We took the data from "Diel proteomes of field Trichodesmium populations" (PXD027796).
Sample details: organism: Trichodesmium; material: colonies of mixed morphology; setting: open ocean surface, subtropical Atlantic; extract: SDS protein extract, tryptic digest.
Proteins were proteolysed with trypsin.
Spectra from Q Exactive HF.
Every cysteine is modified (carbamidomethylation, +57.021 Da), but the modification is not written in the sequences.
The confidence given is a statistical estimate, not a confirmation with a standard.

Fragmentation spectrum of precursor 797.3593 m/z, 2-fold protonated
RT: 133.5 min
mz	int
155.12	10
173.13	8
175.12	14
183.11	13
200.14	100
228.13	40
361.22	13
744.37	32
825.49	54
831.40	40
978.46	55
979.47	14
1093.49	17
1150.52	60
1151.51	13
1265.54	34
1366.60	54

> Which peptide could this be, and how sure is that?
NLTDGDFSGYYSVR
Conf.: 99%

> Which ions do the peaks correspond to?
y1 175.12 | a2 200.14 | b2 228.13 | y3 361.22 | y6 744.37 | y7 831.40 | y8 978.46 | y9 1093.49 | y10 1150.52 | y11 1265.54 | y12 1366.60

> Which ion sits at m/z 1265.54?
The signal at m/z 1265.54 corresponds to y11, namely the last 11 residues (DGDFSGYYSVR), charge 1+.